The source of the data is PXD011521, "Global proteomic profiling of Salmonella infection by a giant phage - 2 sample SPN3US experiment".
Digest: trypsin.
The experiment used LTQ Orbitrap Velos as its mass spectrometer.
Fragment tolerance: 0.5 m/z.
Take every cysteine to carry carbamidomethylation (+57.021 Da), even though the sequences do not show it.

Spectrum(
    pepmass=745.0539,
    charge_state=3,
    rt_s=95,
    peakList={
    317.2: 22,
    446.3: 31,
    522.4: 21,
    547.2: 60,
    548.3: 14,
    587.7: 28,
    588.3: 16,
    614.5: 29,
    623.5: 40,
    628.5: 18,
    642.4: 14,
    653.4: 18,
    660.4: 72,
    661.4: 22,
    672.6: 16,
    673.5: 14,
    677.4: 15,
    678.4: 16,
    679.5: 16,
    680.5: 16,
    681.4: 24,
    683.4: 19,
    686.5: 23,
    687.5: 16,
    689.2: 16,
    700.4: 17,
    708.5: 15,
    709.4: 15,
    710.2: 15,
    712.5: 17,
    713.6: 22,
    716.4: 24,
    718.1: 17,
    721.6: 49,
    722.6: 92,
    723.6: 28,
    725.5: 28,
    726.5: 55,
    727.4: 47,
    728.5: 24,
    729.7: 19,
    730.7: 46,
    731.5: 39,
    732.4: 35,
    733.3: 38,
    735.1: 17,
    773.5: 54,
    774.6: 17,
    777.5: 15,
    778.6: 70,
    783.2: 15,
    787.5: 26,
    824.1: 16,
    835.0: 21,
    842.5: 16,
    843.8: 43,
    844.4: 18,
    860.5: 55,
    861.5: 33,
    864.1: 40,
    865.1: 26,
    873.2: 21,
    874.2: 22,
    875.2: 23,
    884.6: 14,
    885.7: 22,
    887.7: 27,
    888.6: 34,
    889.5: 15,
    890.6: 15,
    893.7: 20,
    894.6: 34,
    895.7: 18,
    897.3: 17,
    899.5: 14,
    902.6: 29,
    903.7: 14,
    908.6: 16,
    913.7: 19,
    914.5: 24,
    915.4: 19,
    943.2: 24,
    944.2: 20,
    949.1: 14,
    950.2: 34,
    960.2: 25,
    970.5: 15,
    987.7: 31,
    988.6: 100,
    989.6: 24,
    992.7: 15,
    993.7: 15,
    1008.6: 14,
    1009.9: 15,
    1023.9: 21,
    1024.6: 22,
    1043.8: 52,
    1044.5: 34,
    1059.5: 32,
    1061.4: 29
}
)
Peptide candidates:
1. DAAGDGTTTATVLAQSIITEGLK (confidence 99%)
Formula: C94H161N25O37
Theoretical neutral mass: 2232.1485 Da
Mass error: -3.9 ppm
Matched intensity: 43%
Bonds covered: 15 of 22
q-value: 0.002
Observed mass: 2232.140 Da
Specificity: one end was not made by the enzyme
What each peak is: 317.2 y3, 446.3 y4, 547.2 y5, 548.3 y5 iso1, 623.5 b14(2+), 642.4 y6-18, 660.4 y6, 661.4 y6 iso1, 689.2 b8, 722.6 y14(2+), 730.7 b16(2+), 773.5 y7, 774.6 y7 iso1, 778.6 b17-18(2+), 787.5 b17(2+), 842.5 y8-18, 843.8 b18(2+), 860.5 y8, 861.5 y8 iso1, 874.2 y17(2+), 894.6 b19(2+), 902.6 y18(2+), 950.2 b20-18(2+), 960.2 y19(2+), 987.7 b21(2+), 988.6 y9, 989.6 y9 iso1, 1044.5 b22(2+), 1059.5 y10 or y22(2+), 1061.4 b12